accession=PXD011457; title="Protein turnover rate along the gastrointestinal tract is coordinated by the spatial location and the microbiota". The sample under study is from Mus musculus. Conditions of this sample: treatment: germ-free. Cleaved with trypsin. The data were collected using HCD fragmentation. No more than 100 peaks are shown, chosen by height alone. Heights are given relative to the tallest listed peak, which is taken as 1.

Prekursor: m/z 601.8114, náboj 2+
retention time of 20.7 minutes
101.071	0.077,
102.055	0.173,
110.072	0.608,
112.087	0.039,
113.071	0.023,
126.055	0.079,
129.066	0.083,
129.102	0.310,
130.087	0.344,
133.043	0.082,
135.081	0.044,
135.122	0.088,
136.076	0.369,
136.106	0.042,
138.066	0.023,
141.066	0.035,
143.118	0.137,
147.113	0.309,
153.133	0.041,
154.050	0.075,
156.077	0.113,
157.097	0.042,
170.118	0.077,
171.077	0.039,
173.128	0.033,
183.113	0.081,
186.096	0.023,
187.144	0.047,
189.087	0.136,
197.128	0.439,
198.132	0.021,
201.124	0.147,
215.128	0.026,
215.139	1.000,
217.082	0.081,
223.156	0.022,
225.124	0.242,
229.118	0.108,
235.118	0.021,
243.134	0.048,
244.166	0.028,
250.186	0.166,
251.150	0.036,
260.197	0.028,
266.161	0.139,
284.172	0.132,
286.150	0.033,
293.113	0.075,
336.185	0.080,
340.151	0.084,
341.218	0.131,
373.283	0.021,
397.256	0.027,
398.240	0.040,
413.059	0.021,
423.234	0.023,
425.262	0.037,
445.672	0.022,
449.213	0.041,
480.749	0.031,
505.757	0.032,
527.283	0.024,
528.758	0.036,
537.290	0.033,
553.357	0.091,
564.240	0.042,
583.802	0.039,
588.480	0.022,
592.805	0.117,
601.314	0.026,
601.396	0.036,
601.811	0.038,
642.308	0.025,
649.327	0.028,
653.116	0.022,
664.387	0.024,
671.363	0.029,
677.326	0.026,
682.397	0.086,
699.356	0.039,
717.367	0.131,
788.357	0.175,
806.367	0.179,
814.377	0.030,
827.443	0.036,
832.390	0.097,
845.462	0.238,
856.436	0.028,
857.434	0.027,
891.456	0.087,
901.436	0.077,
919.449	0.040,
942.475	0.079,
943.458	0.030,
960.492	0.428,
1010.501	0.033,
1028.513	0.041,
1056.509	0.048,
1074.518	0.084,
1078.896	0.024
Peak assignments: 102.055 -> a1, 110.072 -> imm. H, 112.087 -> imm. R-NH3, 129.102 -> y1-H2O, 130.087 -> y1-NH3, 136.076 -> imm. Y, 147.113 -> y1, 201.124 -> internal LD-CO, 215.139 -> a2, 223.156 -> internal IH-CO, 225.124 -> b2-H2O, 229.118 -> internal LD, 243.134 -> b2, 251.150 -> internal IH, 266.161 -> y2-H2O, 284.172 -> y2, 286.150 -> internal ER, 293.113 -> internal YE, 340.151 -> b3-H2O, 397.256 -> y3, 423.234 -> y6^2+, 449.213 -> internal YER, 480.749 -> y7^2+, 528.758 -> b8^2+, 537.290 -> y8^2+, 553.357 -> y4, 564.240 -> internal DYER, 592.805 -> precursor-H2O^2+, 601.811 -> precursor^2+, 664.387 -> y5-H2O, 682.397 -> y5, 788.357 -> b6-H2O, 806.367 -> b6, 845.462 -> y6, 891.456 -> a7, 901.436 -> b7-H2O, 919.449 -> b7, 942.475 -> y7-H2O, 943.458 -> y7-NH3, 960.492 -> y7, 1028.513 -> a8, 1056.509 -> b8
Possible sequences:
1) ELDYERIHK	near certain, 99%
Molecular formula: C53H83N15O17; Intensity explained: 65%; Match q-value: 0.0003; Source protein: UDP-glucose 6-dehydrogenase (Ugdh, O70475); Protein's organism: Mus musculus; Precursor neutral mass: 1201.608 Da; Stretches of unproven order: none
Likely also present: SEETLDEGPPK (2+, m/z 601.28): 217.082 -> b2, 244.166 -> y2, 341.218 -> y3, 398.240 -> y4, 527.283 -> y5, 642.308 -> y6, 856.436 -> y8